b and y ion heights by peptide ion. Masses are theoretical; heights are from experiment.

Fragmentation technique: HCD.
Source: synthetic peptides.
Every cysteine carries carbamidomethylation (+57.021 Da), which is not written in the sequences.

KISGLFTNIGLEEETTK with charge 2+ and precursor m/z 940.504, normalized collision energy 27
- 349.208, 250 = y3
- 499.324, 500 = b5
- 607.293, 250 = y5
- 646.392, 250 = b6
- 736.336, 250 = y6
- 906.441, 1000 = y8
- 974.567, 500 = b9
- 1019.526, 250 = y9
- 1133.568, 500 = y10
- 1234.616, 750 = y11
- 1381.685, 750 = y12
- 1638.822, 750 = y15

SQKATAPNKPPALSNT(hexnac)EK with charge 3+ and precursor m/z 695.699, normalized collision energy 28
- 147.113, 80 = y1
- 216.098, 760 = b2
- 276.155, 60 = y2
- 344.193, 240 = b3
- 415.230, 510 = b4
- 463.756, 150 = b9^2
- 512.283, 340 = b10^2
- 516.278, 270 = b5
- 580.296, 990 = y9^2
- 587.315, 1000 = b6
- 652.870, 30 = b13^2
- 684.367, 180 = b7
- 749.891, 200 = y12^2
- 753.407, 30 = b15^2
- 785.410, 60 = y13^2
- 798.410, 240 = b8
- 835.933, 180 = y14^2
- 871.452, 240 = y15^2
- 926.505, 870 = b9
- 935.499, 180 = y16^2
- 1062.531, 180 = y8
- 1159.584, 330 = y9
- 1304.732, 60 = b13
- 1391.764, 20 = b14

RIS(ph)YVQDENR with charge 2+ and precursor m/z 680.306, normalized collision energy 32
- 175.119, 390 = y1
- 270.192, 290 = b2
- 289.162, 850 = y2
- 418.204, 1000 = y3
- 533.231, 70 = y4
- 661.290, 140 = y5
- 699.323, 90 = b5
- 760.358, 190 = y6
- 923.422, 550 = y7
- 942.408, 160 = b7

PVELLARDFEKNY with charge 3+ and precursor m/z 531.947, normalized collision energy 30
- 182.081, 83 = y1
- 197.128, 375 = b2
- 296.124, 167 = y2
- 326.171, 167 = b3
- 424.219, 83 = y3
- 439.255, 83 = b4
- 578.293, 83 = y9^2
- 634.835, 208 = y10^2
- 649.859, 167 = b11^2
- 699.357, 833 = y11^2
- 748.891, 458 = y12^2
- 894.504, 1000 = b8
- 1170.615, 42 = b10

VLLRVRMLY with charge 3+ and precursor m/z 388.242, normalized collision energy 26
- 182.081, 30 = y1
- 213.160, 20 = b2
- 369.261, 10 = b6^2
- 434.781, 20 = b7^2
- 475.784, 530 = y7^2
- 491.323, 50 = b8^2
- 532.326, 1000 = y8^2

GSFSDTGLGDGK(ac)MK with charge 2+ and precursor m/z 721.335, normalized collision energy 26
- 145.061, 40 = b2
- 147.113, 80 = y1
- 278.153, 110 = y2
- 292.129, 80 = b3
- 379.161, 120 = b4
- 448.259, 40 = y3
- 474.745, 30 = y9^2
- 494.188, 80 = b5
- 505.280, 250 = y4
- 575.774, 20 = y11^2
- 595.236, 120 = b6
- 620.307, 140 = y5
- 649.308, 210 = y12^2
- 652.257, 50 = b7
- 677.329, 1000 = y6
- 765.341, 90 = b8
- 790.413, 310 = y7
- 847.434, 840 = y8
- 948.482, 630 = y9
- 1063.509, 520 = y10
- 1150.541, 590 = y11
- 1164.517, 20 = b12
- 1295.557, 20 = b13
- 1297.609, 40 = y12

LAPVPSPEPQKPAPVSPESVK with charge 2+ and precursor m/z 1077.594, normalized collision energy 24
- 282.181, 91 = b3
- 381.250, 91 = b4
- 559.309, 91 = y5
- 887.473, 1000 = y17^2
- 888.483, 273 = b9
- 985.533, 818 = y19^2
- 1010.552, 91 = y10
- 1773.938, 182 = y17

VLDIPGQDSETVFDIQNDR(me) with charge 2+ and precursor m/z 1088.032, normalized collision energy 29
- 189.135, 40 = y1
- 213.160, 70 = b2
- 304.162, 10 = y2
- 328.187, 550 = b3
- 418.204, 30 = y3
- 441.271, 60 = b4
- 538.324, 10 = b5
- 546.263, 70 = y4
- 659.347, 100 = y5
- 723.404, 10 = b7
- 774.374, 90 = y6
- 867.900, 1000 = y15^2
- 921.442, 190 = y7
- 924.442, 80 = y16^2
- 1020.511, 70 = y8
- 1121.559, 100 = y9
- 1250.601, 30 = y10
- 1337.633, 80 = y11
- 1452.660, 70 = y12
- 1580.719, 10 = y13
- 1637.740, 40 = y14
- 1734.793, 300 = y15

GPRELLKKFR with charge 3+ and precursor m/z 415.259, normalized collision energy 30
- 155.081, 40 = b2
- 175.119, 140 = y1
- 225.645, 80 = y3^2
- 277.158, 60 = b5^2
- 289.692, 160 = y4^2
- 311.183, 40 = b3
- 322.187, 340 = y2
- 346.234, 70 = y5^2
- 402.776, 70 = y6^2
- 440.225, 140 = b4
- 450.282, 1000 = y3
- 461.795, 30 = b8^2
- 535.329, 50 = b9^2
- 553.309, 430 = b5
- 578.377, 500 = y4
- 666.393, 530 = b6
- 691.461, 60 = y5
- 794.488, 130 = b7

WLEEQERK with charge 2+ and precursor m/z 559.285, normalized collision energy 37
- 147.113, 110 = y1
- 300.171, 100 = b2
- 303.214, 220 = y2
- 345.182, 10 = y5^2
- 409.704, 30 = y6^2
- 429.213, 30 = b3
- 432.257, 40 = y3
- 466.246, 60 = y7^2
- 560.315, 180 = y4
- 689.358, 310 = y5
- 818.400, 1000 = y6
- 931.484, 490 = y7
- 971.458, 20 = b7

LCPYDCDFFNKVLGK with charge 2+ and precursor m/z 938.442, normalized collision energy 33
- 147.113, 90 = y1
- 204.134, 410 = y2
- 274.122, 440 = b2
- 317.218, 430 = y3
- 416.287, 150 = y4
- 534.238, 10 = b4
- 544.382, 80 = y5
- 614.313, 60 = y10^2
- 658.425, 130 = y6
- 671.827, 100 = y11^2
- 753.358, 130 = y12^2
- 801.885, 1000 = y13^2
- 805.493, 140 = y7
- 881.900, 120 = y14^2
- 952.561, 150 = y8
- 1067.588, 110 = y9
- 1227.619, 170 = y10
- 1342.646, 250 = y11
- 1505.709, 100 = y12
- 1559.666, 20 = b12
- 1602.762, 410 = y13

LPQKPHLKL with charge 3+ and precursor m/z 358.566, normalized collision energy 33
- 132.102, 222 = y1
- 211.144, 67 = b2
- 255.674, 22 = y4^2
- 260.197, 1000 = y2
- 304.200, 56 = y5^2
- 351.208, 344 = b6^2
- 368.247, 89 = y6^2
- 373.281, 322 = y3
- 407.750, 11 = b7^2
- 432.277, 78 = y7^2
- 467.298, 33 = b4
- 471.798, 33 = b8^2
- 480.803, 478 = y8^2
- 510.340, 300 = y4
- 607.393, 767 = y5
- 701.409, 144 = b6
- 735.488, 267 = y6
- 863.546, 100 = y7

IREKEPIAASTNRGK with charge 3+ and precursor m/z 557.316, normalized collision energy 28
- 377.216, 400 = b6^2
- 433.758, 1000 = b7^2
- 469.277, 600 = b8^2
- 504.795, 400 = b9^2
- 507.788, 400 = y10^2
- 575.326, 200 = y5
- 656.373, 400 = b5
- 662.358, 600 = y6
- 733.395, 800 = y7
- 804.432, 1000 = y8

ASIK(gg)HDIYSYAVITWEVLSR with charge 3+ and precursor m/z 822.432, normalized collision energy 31
- 175.119, 50 = y1
- 262.151, 140 = y2
- 375.235, 80 = y3
- 445.740, 60 = y7^2
- 474.303, 180 = y4
- 521.769, 50 = b8^2
- 565.285, 50 = b9^2
- 603.346, 250 = y5
- 646.817, 150 = b10^2
- 682.336, 620 = b11^2
- 731.870, 350 = b12^2
- 766.384, 70 = b6
- 788.412, 80 = b13^2
- 789.425, 630 = y6
- 838.936, 50 = b14^2
- 879.468, 60 = b7
- 890.473, 1000 = y7
- 1003.557, 730 = y8
- 1042.532, 150 = b8
- 1102.625, 280 = y9
- 1129.564, 80 = b9
- 1173.663, 160 = y10
- 1363.664, 100 = b11
- 1462.733, 110 = b12